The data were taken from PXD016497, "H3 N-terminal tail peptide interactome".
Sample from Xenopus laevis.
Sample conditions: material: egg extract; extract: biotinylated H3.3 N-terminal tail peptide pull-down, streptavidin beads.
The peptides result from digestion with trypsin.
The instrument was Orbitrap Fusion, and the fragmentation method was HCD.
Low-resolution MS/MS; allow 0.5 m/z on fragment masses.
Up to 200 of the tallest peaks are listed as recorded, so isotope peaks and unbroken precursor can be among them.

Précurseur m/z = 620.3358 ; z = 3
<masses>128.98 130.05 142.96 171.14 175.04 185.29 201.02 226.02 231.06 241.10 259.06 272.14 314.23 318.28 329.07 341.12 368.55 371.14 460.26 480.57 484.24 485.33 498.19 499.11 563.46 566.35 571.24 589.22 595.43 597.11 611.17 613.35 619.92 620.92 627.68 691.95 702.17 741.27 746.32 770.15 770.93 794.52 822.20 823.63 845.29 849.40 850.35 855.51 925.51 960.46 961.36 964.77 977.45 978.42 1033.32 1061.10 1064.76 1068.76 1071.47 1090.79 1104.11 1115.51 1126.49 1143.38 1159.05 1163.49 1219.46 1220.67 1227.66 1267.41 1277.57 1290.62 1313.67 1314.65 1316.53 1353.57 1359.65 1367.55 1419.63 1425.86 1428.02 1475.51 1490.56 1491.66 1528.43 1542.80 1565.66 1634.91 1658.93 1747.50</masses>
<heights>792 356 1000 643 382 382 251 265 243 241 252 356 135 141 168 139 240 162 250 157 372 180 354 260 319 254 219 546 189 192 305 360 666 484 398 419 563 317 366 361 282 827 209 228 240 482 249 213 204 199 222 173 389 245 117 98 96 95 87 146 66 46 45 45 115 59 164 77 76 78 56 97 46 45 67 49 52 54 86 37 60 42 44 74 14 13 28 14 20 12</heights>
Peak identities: y4 = 460.26 | y4^2 = 231.06 | y5 = 589.22 | y6 = 702.17 | y7 = 849.40 | y8 = 977.45 | y10 = 1219.46 | y11 = 1290.62 | y12 = 1419.63 | y13^2 = 746.32 | y14^2 = 794.52 | y15^2 = 845.29 | b2 = 171.14 | b3 = 272.14 | y1-H2O = 128.98 | y3-NH3 = 329.07 | y5-H2O = 571.24 | y8-NH3 = 960.46 | a2 = 142.96 | a4 = 341.12 | y7 isotope = 850.35 | y8 isotope = 978.42
Best candidate: GLTPAEAELQFLENAKK
Confidence: confident, 99%
Calculated monoisotopic mass: 1857.9836 Da | Intensity explained: 41% | Bond coverage: 11 of 16 | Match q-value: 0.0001 | Observed mass: 1857.986 Da